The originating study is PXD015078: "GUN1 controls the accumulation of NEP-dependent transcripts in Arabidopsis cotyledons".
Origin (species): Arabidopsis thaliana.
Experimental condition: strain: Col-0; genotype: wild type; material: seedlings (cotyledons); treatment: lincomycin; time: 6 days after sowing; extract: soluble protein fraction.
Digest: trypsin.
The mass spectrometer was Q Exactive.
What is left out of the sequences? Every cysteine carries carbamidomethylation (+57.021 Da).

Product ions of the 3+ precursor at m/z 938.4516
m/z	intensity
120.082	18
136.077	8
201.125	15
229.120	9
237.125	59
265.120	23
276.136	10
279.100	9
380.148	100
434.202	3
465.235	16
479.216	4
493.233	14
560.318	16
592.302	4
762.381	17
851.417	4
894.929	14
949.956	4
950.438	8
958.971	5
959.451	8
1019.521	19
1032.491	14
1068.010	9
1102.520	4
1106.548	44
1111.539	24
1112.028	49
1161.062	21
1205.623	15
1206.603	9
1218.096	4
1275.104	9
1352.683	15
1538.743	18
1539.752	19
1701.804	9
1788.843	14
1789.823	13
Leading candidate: TYDIVSAFQSYGEFVSGSISDEQRK
ID confidence: very strong, 99%
PTMs: none
Molecular formula: C124H185N31O44
Share of listed intensity explained: 87%
Cleavages seen: 16 of 24
Precursor neutral mass: 2812.333 Da
Order taken from the database: T1-Y2, G12-E13, G17-I19, S20-D21, E22-K25
Peak labels:
| m/z | ion |
|---|---|
| 560.318 | y4 |
| 762.381 | y6 |
| 1019.521 | y9 |
| 1106.548 | y10 |
| 1205.623 | y11 |
| 1352.683 | y12 |
| 1538.743 | y14 |
| 1701.804 | y15 |
| 851.417 | y15^2+ |
| 1788.843 | y16 |
| 894.929 | y16^2+ |
| 958.971 | y17^2+ |
| 1032.491 | y18^2+ |
| 1068.010 | y19^2+ |
| 1111.539 | y20^2+ |
| 1161.062 | y21^2+ |
| 1275.104 | y23^2+ |
| 265.120 | b2 |
| 380.148 | b3 |
| 493.233 | b4 |
| 592.302 | b5 |
| 949.956 | y17-H2O^2+ |
| 950.438 | y17-NH3^2+ |
| 1102.520 | y20-H2O^2+ |
| 237.125 | a2 |
| 465.235 | a4 |
| 201.125 | int. SI |
| 229.120 | int. DI |
| 276.136 | int. FQ |
| 279.100 | int. YD |
| 120.082 | immonium F |
| 136.077 | immonium Y |
| 1539.752 | y14 13C |